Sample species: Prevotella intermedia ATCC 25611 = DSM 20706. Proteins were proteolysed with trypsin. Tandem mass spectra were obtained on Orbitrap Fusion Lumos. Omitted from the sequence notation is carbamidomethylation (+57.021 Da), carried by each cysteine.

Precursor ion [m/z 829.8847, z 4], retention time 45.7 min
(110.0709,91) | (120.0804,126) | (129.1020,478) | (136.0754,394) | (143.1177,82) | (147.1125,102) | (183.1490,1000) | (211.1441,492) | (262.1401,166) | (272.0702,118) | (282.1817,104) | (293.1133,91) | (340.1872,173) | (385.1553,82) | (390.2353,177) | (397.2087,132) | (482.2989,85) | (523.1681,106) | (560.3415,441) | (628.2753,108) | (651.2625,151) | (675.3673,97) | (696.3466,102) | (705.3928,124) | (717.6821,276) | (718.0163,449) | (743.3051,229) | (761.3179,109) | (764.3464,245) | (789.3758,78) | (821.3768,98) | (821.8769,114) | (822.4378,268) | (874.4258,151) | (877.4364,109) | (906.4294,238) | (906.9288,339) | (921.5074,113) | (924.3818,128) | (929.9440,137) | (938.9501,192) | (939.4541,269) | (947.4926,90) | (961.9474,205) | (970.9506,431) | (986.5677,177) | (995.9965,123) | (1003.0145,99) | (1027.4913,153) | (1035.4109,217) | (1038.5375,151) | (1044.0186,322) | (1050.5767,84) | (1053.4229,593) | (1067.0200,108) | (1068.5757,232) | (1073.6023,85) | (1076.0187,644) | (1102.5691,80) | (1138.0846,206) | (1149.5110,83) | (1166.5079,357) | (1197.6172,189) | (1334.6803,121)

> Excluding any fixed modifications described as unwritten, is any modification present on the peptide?
Modified: yes (oxidation on M16).

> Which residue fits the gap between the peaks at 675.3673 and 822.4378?
Peak-to-peak difference 147.0705; matches phenylalanine (F), residue mass 147.0684.

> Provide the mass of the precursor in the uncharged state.
First m/z − 1.00728, then × 4: 3315.510 Da.

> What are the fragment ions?
183.1490  internal LP-28
1076.0187  y18^2
1053.4229  b8
211.1441  internal LP
129.1020  y1-18
718.0163  y18^3 isotope
560.3415  y5
970.9506  y16^2
136.0754  Imm-Y
1166.5079  b9
906.9288  y15^2 isotope
1044.0186  y18-64^2
717.6821  y18^3
939.4541  y16-64^2 isotope
822.4378  y7
906.4294  y15^2
1068.5757  y9
743.3051  b6-18
1035.4109  b8-18
961.9474  y16-18^2
938.9501  y16-64^2
1197.6172  y10
390.2353  y3
340.1872  internal ELP
262.1401  y2
1027.4913  y17^2
874.4258  y15-64^2
397.2087  internal PIEG
924.3818  b7
120.0804  Imm-F
1334.6803  y11
272.0702  b2-18
821.8769  y13^2 isotope
921.5074  y8
761.3179  b6
1067.0200  y18-18^2
628.2753  b5-18
523.1681  internal DDYE
147.1125  y1
821.3768  y13^2
675.3673  y6
110.0709  Imm-H
293.1133  internal YE
385.1553  b3-18
789.3758  y13-64^2

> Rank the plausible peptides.
#1 ECLKDDYELPIEGICM(+15.99)HEFVFDGLKDK: 0.99

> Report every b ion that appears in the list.
b6, b7, b8 and b9.